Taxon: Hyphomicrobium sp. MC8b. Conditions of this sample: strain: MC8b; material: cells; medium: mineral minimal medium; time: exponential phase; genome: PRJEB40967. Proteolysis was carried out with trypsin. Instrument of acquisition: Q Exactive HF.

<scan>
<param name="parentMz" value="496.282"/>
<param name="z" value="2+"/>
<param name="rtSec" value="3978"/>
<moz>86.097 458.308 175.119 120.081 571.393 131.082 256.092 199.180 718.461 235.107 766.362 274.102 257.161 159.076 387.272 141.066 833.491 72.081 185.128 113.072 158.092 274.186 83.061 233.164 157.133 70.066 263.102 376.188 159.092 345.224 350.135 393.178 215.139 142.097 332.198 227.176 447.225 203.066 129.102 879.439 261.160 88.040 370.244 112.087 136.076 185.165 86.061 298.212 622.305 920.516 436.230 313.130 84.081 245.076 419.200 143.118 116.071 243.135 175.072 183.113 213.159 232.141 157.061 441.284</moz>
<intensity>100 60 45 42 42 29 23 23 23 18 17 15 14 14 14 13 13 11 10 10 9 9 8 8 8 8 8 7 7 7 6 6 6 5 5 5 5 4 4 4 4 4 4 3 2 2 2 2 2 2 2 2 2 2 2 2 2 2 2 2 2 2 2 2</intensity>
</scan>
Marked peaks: [(72.081, "imm(V)"), (86.097, "imm(L/I)"), (88.040, "imm(D)"), (112.087, "imm(R-NH3)"), (120.081, "imm(F)"), (131.082, "a2"), (141.066, "b2-H2O"), (157.133, "LA-CO internal"), (158.092, "y1-NH3"), (159.076, "b2"), (175.072, "SD-CO internal"), (175.119, "y1"), (185.128, "LA internal"), (185.165, "IV-CO internal"), (203.066, "SD internal"), (213.159, "IV internal"), (233.164, "FL-CO internal"), (235.107, "DF-CO internal"), (256.092, "b3-H2O"), (257.161, "y2-NH3"), (261.160, "FL internal"), (263.102, "DF internal"), (274.102, "b3"), (274.186, "y2"), (298.212, "LAI internal"), (332.198, "FLA internal"), (350.135, "SDF internal"), (370.244, "y3-NH3"), (376.188, "DFL internal"), (387.272, "y3"), (441.284, "y4-NH3"), (447.225, "DFLA internal"), (458.308, "y4"), (571.393, "y5"), (718.461, "y6"), (833.491, "y7"), (920.516, "y8")]
Candidates, best first: {"ASDFLAIVR": "very strong, 99%"}
Calculated monoisotopic mass: 990.5498 Da; Matched intensity: 81%; Bond coverage: 8 of 8; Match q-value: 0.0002; Measured neutral mass: 990.549 Da; Stretches of unproven order: none